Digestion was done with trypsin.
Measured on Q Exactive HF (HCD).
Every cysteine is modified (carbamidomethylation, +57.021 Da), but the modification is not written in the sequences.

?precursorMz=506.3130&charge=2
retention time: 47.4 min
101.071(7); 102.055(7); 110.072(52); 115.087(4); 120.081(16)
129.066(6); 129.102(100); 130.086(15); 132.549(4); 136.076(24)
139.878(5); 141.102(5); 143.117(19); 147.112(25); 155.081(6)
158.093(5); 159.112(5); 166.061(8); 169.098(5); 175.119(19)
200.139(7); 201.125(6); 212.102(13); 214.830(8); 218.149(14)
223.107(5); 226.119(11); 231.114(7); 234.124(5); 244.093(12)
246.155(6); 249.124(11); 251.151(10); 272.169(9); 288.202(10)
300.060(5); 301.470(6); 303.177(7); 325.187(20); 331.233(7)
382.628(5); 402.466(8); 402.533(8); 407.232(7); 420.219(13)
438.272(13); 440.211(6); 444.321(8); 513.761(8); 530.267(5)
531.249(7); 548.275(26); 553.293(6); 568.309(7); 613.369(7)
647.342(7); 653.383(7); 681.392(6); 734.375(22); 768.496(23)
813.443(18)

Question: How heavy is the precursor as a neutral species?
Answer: Result 1010.611 Da; calc: (m/z − 1.00728) × 2.

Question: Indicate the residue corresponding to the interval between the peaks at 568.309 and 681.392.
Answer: The distance between the peaks is 113.083, which fits the residue mass of leucine or isoleucine (L/I), 113.084.

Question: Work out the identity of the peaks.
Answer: 147.112 [y_1 +K] | 218.149 [y_2 +A] | 331.233 [y_3 +I] | 444.321 [y_4 +I] | 768.496 [y_7 +PNI] | 568.309 [b_5] | 681.392 [b_6 +I] | 129.102 [y_1-H2O] | 130.086 [y_1-NH3] | 200.139 [y_2-H2O] | 201.125 [y_2-NH3] | 226.119 [b_2-H2O]

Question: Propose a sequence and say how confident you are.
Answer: KDPNIIIAK
Posterior probability: 0.99

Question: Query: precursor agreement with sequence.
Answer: The error is -1.0 ppm, given a calculated m/z of 506.3135.